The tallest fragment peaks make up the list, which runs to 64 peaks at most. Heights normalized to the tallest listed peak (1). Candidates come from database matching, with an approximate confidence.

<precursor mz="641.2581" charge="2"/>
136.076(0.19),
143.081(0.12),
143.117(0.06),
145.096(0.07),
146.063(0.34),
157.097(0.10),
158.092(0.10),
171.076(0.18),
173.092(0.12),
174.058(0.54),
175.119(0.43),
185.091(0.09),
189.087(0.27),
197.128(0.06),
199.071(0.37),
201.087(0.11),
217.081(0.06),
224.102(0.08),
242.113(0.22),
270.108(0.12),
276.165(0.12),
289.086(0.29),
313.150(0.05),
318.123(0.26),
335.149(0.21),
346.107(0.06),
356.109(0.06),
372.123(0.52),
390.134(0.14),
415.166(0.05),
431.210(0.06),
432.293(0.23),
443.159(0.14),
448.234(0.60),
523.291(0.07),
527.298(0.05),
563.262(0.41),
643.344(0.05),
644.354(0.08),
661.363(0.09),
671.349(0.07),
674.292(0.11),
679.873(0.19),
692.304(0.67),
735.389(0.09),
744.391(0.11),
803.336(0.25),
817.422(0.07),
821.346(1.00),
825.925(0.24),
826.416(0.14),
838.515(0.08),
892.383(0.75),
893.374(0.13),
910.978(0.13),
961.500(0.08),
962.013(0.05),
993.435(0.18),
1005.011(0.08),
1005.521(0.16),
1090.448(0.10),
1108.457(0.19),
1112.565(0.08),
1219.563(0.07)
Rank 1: (ac)-MDTAEEDIC(cam)R
Certainty: confident
Elemental formula: C49H80N14O22S2
Intensity explained: 68%
Backbone bonds with an ion: 9 of 9
Protein: E3 ubiquitin-protein ligase MARCHF6 (Marchf6, Q6ZQ89)
Position in protein: 1-10
Species: Mus musculus
Observed mass: 1280.502 Da
Residues the ladder does not order: none
Ions assigned:
ion	m/z
y6	821.346
y7	892.383
y5	692.304
y3	448.234
b1	174.058
b3-18	372.123
y1	175.119
y4	563.262
int. DT-18	199.071
a1	146.063
b2	289.086
int. DT-28	189.087
y2-17	318.123
y6-18	803.336
y2	335.149
y9	1108.457
y8	993.435
b3	390.134
b4-18	443.159
int. TA	173.092
y5-18	674.292
int. AE	201.087
y9-18	1090.448
y1-17	158.092
int. TA-28	145.096
int. DT	217.081
y3-17	431.210

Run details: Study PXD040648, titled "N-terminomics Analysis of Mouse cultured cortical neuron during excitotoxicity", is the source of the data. The sample comes from Mus musculus. Experimental condition: strain: C57BL/6; material: primary cortical neurons (embryonic, 7 days in vitro); medium: neurobasal medium with B27; extract: N-terminal peptide enrichment (TAILS); fraction: fraction 1. Proteolysis: trypsin. These are HCD spectra acquired on LTQ Orbitrap.